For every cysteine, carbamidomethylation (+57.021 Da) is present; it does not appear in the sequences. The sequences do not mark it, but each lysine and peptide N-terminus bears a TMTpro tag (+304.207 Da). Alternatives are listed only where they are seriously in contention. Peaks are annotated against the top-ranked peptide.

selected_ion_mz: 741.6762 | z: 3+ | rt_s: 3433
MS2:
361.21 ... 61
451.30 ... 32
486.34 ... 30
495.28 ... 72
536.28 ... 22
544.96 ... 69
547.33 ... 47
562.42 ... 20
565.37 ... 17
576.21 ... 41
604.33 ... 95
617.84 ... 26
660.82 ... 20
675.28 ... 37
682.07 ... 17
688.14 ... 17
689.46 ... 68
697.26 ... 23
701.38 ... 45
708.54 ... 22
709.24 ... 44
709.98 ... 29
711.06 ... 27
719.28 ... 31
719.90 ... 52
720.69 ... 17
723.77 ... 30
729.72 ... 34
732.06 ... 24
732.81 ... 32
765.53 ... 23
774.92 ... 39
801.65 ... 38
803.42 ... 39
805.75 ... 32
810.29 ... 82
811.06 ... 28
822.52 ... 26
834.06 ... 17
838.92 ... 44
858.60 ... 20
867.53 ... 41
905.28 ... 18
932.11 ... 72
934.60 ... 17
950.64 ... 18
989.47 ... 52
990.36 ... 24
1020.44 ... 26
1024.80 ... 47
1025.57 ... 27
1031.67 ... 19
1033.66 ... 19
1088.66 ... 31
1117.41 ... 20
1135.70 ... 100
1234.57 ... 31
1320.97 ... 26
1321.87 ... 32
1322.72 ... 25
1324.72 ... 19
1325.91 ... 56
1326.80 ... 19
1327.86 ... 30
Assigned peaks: 361.21 = y2, 547.33 = y4, 604.33 = y5, 675.28 = y6, 905.28 = y8, 1020.44 = y9, 1234.57 = y11, 617.84 = y11++, 576.21 = b3, 689.46 = b4, 803.42 = b5, 989.47 = b7, 1088.66 = b8, 774.92 = b12++, 810.29 = b13++, 838.92 = b14++, 867.53 = b15++, 932.11 = b16++, 1024.80 = b17++, 708.54 = b11-H2O++, 858.60 = b15-H2O++, 990.36 = b7 13C
Proposed peptide: AAEINGEVDDDDAGGEWR
Match probability: 0.99
Alternative assignments: nothing close
Elemental formula: C86[13C]7H140N24[15N]2O37 | Calculated monoisotopic mass: 2222.0048 Da | Mass error: +0.9 ppm | Cleavages seen: 13 of 17 | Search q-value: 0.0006 | From protein: Unconventional myosin-XVIIIa (Myo18a, Q9JMH9) | Protein positions: 1351-1368 | Stretches of unproven order: A1-E3, G6-E7

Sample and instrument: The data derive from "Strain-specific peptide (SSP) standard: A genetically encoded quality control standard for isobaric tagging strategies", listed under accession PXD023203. organism=Mus musculus. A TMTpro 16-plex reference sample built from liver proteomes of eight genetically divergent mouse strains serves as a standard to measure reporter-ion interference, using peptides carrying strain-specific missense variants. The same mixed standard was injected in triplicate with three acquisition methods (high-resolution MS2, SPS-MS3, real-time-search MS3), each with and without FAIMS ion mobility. Recorded for this sample: material: liver; mixed channels: liver from 8 mouse strains (129S1/SvImJ, A/J, C57BL/6J, CAST/EiJ, NOD/ShiLtJ, NZO/HlLtJ, PWK/PhJ, WSB/EiJ). The enzyme used for digestion was trypsin. MS2 spectra: CID, acquired on Orbitrap Eclipse. Fragment m/z values are accurate only to about 0.5.